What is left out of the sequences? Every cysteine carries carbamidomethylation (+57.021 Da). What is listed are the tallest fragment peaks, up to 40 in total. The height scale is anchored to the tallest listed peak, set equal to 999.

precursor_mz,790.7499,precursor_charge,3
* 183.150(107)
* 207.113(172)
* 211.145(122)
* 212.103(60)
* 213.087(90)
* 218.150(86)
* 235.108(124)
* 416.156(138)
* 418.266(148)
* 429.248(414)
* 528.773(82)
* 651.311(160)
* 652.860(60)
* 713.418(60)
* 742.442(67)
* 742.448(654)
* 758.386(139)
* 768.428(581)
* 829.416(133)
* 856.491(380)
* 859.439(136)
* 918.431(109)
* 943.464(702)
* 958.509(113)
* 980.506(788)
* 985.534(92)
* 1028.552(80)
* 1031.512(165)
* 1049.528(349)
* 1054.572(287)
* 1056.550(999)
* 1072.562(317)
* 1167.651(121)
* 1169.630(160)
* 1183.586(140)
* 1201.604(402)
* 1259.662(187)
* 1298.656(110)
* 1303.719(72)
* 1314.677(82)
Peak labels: y2 218.150 | y4 418.266 | y7 742.448 | y8 856.491 | y9 985.534 | y10 1072.562 | y11 1201.604 | y12 1314.677 | b2 235.108 | b7 758.386 | b8 829.416 | b9 943.464 | b10 1056.550 | b10(2+) 528.773 | b11 1169.630 | b12 1298.656 | y11-18 1183.586 | a2 207.113 | a10 1028.552 | internal-NP 212.103
Best hit: SFVSSHIANILESENPNLSIAK
Confidence: confident
Other candidates: nothing close
Modifications: none
Chemical formula: C104H168N28O35
Calculated monoisotopic mass: 2369.2227 Da
Precursor mass error: +2.2 ppm
Bonds covered: 12 of 21
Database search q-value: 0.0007
Protein match: Apolipoprotein B-100 (apoba, A0A8N7T7N7)
Residues: 576-597
Organism: Danio rerio
Observed mass: 2369.228 Da
Order not shown by the fragments: S1-F2, V3-I7, P16-L18, S19-I20, A21-K22

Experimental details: Species: Danio rerio. Sample conditions: material: regenerating mandible tissue. Digestion: trypsin. The instrument used was Q Exactive HF. Processing: isotope clusters collapsed and converted to charge 1; other peaks left as measured.